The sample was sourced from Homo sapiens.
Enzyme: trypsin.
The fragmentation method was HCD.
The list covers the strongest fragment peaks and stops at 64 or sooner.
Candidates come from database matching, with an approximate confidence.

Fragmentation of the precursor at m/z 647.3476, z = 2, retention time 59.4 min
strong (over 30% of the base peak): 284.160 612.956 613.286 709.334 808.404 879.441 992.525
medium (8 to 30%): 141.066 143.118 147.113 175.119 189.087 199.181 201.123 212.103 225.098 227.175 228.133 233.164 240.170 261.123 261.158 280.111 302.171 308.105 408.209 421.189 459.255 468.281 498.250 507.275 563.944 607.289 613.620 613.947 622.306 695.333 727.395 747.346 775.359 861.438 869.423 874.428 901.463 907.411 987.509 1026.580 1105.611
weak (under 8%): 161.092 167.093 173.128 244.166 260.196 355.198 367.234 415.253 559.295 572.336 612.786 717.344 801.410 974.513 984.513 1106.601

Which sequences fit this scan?
#1 TSILAVSDVSSSK	99%

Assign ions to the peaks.
147.113 y1
161.092 a2
173.128 int. SI-CO
189.087 b2
199.181 int. IL-CO
201.123 int. SI
227.175 int. IL
284.160 b3-H2O
302.171 b3
408.209 y4
415.253 b4
468.281 b5-H2O
507.275 y5
622.306 y6
709.334 y7
808.404 y8
861.438 y9-H2O
879.441 y9
974.513 y10-H2O
992.525 y10
1105.611 y11

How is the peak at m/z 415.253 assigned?
The m/z 415.253 peak is b4, meaning the first 4 residues (TSIL), charge 1+.

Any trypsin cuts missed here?
No missed sites.

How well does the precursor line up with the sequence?
The error is -1.3 ppm relative to the theoretical m/z of 647.3485.